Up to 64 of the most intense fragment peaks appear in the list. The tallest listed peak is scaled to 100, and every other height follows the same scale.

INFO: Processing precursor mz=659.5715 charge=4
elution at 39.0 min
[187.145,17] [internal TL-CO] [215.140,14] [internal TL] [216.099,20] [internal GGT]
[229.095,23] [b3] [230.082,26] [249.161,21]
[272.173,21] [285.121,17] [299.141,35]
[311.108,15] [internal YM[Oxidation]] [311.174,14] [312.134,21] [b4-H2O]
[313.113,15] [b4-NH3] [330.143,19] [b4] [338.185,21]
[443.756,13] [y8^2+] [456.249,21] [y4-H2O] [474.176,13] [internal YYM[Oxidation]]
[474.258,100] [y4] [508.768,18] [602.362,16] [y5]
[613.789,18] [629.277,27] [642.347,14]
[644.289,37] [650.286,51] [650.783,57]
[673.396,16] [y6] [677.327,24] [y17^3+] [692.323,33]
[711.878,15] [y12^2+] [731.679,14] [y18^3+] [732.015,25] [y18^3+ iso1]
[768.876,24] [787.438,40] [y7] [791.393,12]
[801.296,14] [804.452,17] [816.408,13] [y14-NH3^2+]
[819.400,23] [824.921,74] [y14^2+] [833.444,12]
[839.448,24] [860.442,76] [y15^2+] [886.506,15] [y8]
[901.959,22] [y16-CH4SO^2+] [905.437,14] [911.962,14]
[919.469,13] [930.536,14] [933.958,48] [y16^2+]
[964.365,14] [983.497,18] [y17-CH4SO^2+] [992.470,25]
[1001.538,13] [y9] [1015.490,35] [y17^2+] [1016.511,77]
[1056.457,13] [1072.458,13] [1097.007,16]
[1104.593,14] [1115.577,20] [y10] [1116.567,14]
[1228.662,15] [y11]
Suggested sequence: NGGTLYYM[Oxidation]APEH[Carbamidomethyl]LNDVNAKPTEK
Assignment confidence: fair, 70%
Other possibilities: something else, speculative, 30%
Neutral mass: 2634.257 Da

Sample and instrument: Sample source (organism): Homo sapiens. The proteins underwent trypsin digestion. Which instrument and fragmentation? Orbitrap Fusion and HCD.